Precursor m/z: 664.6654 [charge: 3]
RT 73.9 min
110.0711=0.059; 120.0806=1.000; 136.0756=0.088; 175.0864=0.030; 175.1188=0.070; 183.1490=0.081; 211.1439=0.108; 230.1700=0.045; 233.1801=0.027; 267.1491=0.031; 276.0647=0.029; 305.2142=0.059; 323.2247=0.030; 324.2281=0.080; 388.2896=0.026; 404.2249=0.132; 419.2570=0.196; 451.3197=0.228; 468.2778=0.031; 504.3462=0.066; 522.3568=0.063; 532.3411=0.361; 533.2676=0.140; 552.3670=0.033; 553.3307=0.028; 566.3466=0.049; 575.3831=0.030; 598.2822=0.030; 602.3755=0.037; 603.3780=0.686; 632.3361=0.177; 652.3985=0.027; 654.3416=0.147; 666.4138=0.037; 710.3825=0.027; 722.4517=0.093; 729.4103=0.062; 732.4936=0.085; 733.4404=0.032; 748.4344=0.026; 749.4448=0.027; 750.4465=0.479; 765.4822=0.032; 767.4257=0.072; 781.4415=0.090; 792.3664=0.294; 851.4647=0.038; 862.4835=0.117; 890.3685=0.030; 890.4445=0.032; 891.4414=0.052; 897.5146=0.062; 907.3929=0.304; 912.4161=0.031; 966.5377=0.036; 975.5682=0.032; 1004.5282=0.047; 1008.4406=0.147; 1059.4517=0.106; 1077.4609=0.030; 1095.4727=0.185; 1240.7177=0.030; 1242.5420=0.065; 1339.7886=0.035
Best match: [+304.2071]-NIAFFSTN[+0.9840]C[+57.0215]VEGTAR, probability 0.99
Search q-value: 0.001
Protein: Sodium/potassium-transporting ATPase subunit alpha-1 (Atp1a1, P06685)
Precursor neutral mass: 1990.974 Da
Order not fixed by the main ion series: G12-A14
What each peak is: 120.0806: imm. F | 175.1188: y1 | 276.0647: int(N[+0.9840]C[+57.0215]) | 305.2142: intact tag | 404.2249: y4 | 419.2570: b1 | 504.3462: a2 | 532.3411: b2 | 533.2676: y5 | 575.3831: a3 | 603.3780: b3 | 632.3361: y6 | 722.4517: a4 | 750.4465: b4 | 792.3664: y7 | 890.3685: y8-NH3 | 897.5146: b5 | 907.3929: y8 | 966.5377: b6-H2O | 1008.4406: y9 | 1077.4609: y10-H2O | 1095.4727: y10 | 1242.5420: y11

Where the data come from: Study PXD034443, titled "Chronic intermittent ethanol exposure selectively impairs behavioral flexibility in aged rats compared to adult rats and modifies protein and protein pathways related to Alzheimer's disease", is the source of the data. The sample was obtained from Rattus norvegicus. Sample details: material: hippocampus; time: aged (70 weeks old at start); tmt mix: ethanol gavage and water gavage rats; fraction: 17. Peptides were generated by digestion with trypsin. The instrument used was Q Exactive HF.